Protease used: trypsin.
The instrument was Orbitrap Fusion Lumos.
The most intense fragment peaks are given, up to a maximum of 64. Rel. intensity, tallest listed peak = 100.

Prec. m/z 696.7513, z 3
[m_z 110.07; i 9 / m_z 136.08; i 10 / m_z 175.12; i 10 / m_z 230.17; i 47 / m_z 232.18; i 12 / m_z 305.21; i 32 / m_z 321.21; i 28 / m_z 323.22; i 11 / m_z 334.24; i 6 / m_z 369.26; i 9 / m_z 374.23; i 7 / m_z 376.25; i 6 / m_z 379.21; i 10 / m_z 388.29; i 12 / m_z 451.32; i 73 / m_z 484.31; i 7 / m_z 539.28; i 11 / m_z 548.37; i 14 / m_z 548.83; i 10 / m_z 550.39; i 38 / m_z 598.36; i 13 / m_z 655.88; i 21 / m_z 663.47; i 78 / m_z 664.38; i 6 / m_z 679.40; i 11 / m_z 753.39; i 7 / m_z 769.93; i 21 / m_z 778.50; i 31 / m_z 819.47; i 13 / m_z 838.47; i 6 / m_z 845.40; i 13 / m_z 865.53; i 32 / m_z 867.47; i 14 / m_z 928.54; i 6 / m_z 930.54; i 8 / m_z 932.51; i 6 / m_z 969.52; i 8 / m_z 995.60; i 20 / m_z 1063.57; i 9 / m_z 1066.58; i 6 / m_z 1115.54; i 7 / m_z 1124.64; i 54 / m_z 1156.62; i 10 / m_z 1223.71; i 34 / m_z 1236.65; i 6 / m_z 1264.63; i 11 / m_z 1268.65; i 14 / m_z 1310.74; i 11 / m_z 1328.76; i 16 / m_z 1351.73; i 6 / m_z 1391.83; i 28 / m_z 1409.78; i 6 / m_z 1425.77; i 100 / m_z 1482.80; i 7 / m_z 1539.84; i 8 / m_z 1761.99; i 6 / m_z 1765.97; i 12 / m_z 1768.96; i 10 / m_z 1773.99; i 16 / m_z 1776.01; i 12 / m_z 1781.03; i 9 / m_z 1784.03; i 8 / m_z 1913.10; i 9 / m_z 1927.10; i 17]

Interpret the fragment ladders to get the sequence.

Precursor neutral mass is 2087.232 Da (m/z 696.7513, charge state 3+).

The y series goes from the C-terminus, and its starting value is water plus a proton (19.018):
y1 451.32: +432.30 = K(+304.21)
y2 550.39: +99.07 = V
y3 663.47: +113.08 = L/I
y4 778.50: +115.03 = tentatively D
y5 865.53: +87.03 = S
y 1351.73: +486.20 = a stretch of undetermined residues
From: last y ion; to: whole peptide (MH+); difference: 736.51 = K(+304.21) with the terminal +304.21

Start at 1.007 (a proton) and follow the b series from the N-terminus:
b 995.60: +994.59 = a stretch of undetermined residues
b 1124.64: +129.04 = E
b 1223.71: +99.07 = V
b 1310.74: +87.03 = S
b 1425.77: +115.03 = tentatively D
Whole peptide (MH+, less water) minus the last b ion: 644.46 = a stretch of undetermined residues

Given the precursor mass, the b ion at 995.60 and the y ion at 1351.73 break bonds that are 258.08 apart: tentatively E + E

The steps fix [TMTpro]-K[TMTpro][258.08 Da]EVS[115.03 Da]LVK[TMTpro], where a mass stands for residues that they leave open. Leu and Ile weigh the same, so both are written L.

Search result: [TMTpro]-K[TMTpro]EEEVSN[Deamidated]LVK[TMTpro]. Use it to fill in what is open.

EE accounts for the 258.08 gap (calc. 258.085).
N[Deamidated] accounts for the 115.03 gap (calc. 115.027).
Total: 2087.230 Da calculated, 2087.232 Da from the precursor.

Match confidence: almost certain
Peak labels:
* 305.21 = whole tag
* 369.26 = b1++
* 451.32 = y1
* 550.39 = y2
* 655.88 = b6++
* 663.47 = y3
* 769.93 = b8++
* 778.50 = y4
* 819.47 = b9++
* 865.53 = y5
* 995.60 = b3
* 1124.64 = b4
* 1223.71 = b5
* 1310.74 = b6
* 1351.73 = y9
* 1425.77 = b7